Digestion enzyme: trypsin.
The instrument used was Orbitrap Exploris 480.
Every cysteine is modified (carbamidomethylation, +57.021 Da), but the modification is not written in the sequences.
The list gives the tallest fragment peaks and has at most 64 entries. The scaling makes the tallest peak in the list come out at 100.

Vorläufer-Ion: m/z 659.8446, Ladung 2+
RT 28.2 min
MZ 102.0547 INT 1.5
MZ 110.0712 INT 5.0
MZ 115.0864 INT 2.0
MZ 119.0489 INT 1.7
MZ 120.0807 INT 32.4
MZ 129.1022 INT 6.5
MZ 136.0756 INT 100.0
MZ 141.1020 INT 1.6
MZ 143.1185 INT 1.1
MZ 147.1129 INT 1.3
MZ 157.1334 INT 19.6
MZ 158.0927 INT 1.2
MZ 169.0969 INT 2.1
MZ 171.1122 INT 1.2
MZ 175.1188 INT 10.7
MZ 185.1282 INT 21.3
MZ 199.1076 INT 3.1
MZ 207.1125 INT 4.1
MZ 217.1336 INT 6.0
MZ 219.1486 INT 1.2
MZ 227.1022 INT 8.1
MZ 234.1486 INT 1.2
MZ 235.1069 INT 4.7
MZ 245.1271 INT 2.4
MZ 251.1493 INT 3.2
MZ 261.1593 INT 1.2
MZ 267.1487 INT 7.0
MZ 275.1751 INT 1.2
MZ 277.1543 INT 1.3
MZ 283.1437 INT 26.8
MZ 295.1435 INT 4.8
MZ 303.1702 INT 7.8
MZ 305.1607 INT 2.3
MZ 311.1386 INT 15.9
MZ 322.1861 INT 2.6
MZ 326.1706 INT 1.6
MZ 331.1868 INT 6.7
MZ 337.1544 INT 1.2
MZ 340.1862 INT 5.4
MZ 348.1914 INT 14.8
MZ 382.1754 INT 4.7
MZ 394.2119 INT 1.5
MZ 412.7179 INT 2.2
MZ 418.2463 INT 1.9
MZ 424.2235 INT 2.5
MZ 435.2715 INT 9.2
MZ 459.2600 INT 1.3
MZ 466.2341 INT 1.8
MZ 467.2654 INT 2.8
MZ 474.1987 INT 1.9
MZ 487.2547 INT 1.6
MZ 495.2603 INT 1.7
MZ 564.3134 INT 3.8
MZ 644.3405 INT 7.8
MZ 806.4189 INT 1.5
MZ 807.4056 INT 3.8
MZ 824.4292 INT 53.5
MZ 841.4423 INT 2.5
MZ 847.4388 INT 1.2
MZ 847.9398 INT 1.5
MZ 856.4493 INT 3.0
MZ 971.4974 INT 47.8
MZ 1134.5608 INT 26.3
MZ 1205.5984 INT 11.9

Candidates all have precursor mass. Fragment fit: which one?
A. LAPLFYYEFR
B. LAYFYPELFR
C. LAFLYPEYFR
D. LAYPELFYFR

Option B, LAYFYPELFR.

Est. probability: 99%
Explained peaks:
102.0547,imm E
120.0807,imm F
136.0756,imm Y
157.1334,a2
158.0927,y1-17
175.1188,y1
185.1282,b2
199.1076,internal-PE-28
207.1125,internal-AY-28
227.1022,internal-PE
235.1069,internal-AY
261.1593,internal-LF
283.1437,internal-YF-28
305.1607,y2-17
311.1386,internal-YF
322.1861,y2
331.1868,y5^2+
340.1862,internal-PEL
348.1914,b3
382.1754,internal-AYF
412.7179,y6^2+
418.2463,y3-17
435.2715,y3
467.2654,a4
474.1987,internal-YFY
487.2547,internal-PELF
495.2603,b4
564.3134,y4
644.3405,y5-17
806.4189,y6-18
807.4056,y6-17
824.4292,y6
971.4974,y7
1134.5608,y8
1205.5984,y9